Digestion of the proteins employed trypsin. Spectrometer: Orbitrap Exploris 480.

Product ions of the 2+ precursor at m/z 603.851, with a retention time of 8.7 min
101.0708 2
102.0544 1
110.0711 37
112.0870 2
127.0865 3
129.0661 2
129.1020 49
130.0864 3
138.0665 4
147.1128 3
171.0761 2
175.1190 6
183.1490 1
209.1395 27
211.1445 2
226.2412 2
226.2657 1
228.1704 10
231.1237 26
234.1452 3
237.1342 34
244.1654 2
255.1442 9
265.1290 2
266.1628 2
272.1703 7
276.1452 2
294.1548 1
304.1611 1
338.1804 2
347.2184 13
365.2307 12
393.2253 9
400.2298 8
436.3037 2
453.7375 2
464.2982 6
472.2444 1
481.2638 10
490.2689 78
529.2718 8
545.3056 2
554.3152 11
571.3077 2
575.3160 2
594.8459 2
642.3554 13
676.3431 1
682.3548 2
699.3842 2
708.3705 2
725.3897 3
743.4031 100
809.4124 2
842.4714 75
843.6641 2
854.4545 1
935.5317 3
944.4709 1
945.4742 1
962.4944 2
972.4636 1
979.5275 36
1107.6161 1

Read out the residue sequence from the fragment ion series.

Precursor: m/z 603.851; charge: 2+; neutral mass: 1205.687 Da.

y ladder (C-terminus first), start = water + proton (19.018):
y1 175.1190: +156.1012 = R
y2 272.1703: +97.0513 = P
y3 400.2298: +128.0595 = Q
y4 529.2718: +129.0420 = E
y5 642.3554: +113.0836 = L/I
y6 743.4031: +101.0477 = T
y7 842.4714: +99.0683 = V
y8 979.5275: +137.0561 = H
y9 1107.6161: +128.0886 = K
Between the last y ion and the whole peptide (MH+): 99.08 = V

b ions in order from the N-terminus, measured from a proton (1.007):
b2 228.1704: +227.1631 = a mass that would fit K + V
b3 365.2307: +137.0603 = H
b4 464.2982: +99.0675 = V
b 935.5317: +471.2335 = residues not identified by this step
From the last b ion to the whole peptide (MH+, less water): 253.15 = a mass that would fit P + R

The assignment is VKHVTLEQPR, and calculation gives its mass as 1205.688 Da. The masses do not tell L from I, so that choice is not read from the ladders.

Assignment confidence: 0.99
Ions assigned:
* 101.0708 = imm(Q)
* 102.0544 = imm(E)
* 110.0711 = imm(H)
* 112.0870 = imm(R-NH3)
* 175.1190 = y1
* 209.1395 = internal HV-CO
* 211.1445 = b2-NH3
* 228.1704 = b2
* 237.1342 = internal HV
* 255.1442 = y2-NH3
* 266.1628 = internal KH
* 272.1703 = y2
* 338.1804 = internal HVT
* 347.2184 = b3-H2O
* 365.2307 = b3
* 400.2298 = y3
* 436.3037 = a4
* 464.2982 = b4
* 481.2638 = y8-H2O++
* 490.2689 = y8++
* 529.2718 = y4
* 545.3056 = y9-H2O++
* 554.3152 = y9++
* 594.8459 = precursor-H2O++
* 642.3554 = y5
* 725.3897 = y6-H2O
* 743.4031 = y6
* 842.4714 = y7
* 935.5317 = b8
* 962.4944 = y8-NH3
* 979.5275 = y8
* 1107.6161 = y9